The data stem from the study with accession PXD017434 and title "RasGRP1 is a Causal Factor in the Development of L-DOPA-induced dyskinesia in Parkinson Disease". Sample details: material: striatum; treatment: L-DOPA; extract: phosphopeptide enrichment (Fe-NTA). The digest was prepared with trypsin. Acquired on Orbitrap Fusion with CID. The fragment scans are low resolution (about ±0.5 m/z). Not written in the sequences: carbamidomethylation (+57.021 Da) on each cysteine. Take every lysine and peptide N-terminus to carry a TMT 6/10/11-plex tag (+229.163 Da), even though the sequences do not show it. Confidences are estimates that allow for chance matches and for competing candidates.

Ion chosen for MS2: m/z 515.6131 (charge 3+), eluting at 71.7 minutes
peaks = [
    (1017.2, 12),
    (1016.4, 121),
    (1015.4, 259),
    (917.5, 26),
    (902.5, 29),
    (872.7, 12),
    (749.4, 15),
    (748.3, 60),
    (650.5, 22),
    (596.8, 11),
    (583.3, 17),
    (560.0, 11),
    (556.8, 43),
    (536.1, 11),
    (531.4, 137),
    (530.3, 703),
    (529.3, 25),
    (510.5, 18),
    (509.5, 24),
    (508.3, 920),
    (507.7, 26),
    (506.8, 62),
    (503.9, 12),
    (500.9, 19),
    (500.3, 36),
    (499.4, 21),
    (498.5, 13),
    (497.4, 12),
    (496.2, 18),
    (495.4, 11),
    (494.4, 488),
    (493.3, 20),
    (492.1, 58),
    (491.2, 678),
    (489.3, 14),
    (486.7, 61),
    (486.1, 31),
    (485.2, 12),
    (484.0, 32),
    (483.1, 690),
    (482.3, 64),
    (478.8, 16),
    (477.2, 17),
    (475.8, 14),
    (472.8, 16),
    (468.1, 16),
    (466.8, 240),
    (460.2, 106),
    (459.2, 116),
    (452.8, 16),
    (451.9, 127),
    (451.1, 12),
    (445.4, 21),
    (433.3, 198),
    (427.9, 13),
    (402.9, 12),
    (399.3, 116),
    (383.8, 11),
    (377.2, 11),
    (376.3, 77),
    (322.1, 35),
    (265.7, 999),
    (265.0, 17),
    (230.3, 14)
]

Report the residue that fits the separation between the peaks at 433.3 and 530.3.
Subtraction gives 97.0, which matches the residue mass of proline (P) (97.1).

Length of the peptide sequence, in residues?
The peptide is 10 residues long.

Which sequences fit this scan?
HVS[Phospho]DPGLPGK
Posterior probability: 0.99

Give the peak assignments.
376.3 [y1], 433.3 [y2], 530.3 [y3], 265.7 [y3²⁺], 322.1 [y4²⁺], 399.3 [y6²⁺], 748.3 [b4], 902.5 [b6], 451.9 [b6²⁺], 1015.4 [b7], 508.3 [b7²⁺], 556.8 [b8²⁺], 491.2 [y8-H3PO4²⁺], 650.5 [b4-H3PO4], 917.5 [b7-H3PO4], 459.2 [b7-H3PO4²⁺], 499.4 [b7-H2O²⁺], 483.1 [precursor-H3PO4³⁺], 377.2 [y1 13C], 531.4 [y3 13C], 749.4 [b4 13C], 1016.4 [b7 13C]

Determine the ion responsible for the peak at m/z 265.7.
The identity of the m/z 265.7 peak is y3²⁺: the last 3 residues (PGK), charge 2+.

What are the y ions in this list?
y1, y2, y3, y4 and y6.